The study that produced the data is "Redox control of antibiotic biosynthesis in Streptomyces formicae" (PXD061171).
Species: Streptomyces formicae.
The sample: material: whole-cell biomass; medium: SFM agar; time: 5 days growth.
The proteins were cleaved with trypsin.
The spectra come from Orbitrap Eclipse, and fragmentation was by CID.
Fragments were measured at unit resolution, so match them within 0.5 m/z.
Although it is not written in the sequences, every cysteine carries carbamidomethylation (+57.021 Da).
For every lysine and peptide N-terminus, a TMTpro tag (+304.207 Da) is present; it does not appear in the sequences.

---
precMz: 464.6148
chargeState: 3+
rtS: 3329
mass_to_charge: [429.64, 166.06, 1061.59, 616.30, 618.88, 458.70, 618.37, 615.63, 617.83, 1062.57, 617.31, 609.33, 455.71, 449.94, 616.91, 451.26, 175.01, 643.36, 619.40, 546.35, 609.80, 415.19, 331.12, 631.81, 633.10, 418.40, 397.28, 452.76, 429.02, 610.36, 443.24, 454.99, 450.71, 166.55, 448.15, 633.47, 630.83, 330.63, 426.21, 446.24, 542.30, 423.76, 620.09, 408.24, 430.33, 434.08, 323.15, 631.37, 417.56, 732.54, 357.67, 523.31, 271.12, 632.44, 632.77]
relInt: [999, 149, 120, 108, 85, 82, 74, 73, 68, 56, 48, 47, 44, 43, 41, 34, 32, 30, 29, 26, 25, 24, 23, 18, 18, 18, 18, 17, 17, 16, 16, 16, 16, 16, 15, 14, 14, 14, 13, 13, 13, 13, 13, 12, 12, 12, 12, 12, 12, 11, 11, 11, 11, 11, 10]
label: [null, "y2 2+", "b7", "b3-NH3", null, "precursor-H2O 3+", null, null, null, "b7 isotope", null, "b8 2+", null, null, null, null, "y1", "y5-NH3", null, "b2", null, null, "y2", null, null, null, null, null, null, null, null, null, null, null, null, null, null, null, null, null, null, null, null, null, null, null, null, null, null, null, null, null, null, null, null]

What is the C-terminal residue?
The residue is arginine (R).

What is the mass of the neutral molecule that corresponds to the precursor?
The value is 1390.823 Da, the product of (m/z − 1.00728) and 3.

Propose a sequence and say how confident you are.
LQSVTLDRR
Assignment confidence: near certain

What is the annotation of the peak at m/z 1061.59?
m/z 1061.59 is assigned as b7, that is, the first 7 residues (LQSVTLD), charge 1+.

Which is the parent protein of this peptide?
Phytase-like domain-containing protein (KY5_0552, A0A291Q1F8), residues 346 to 354.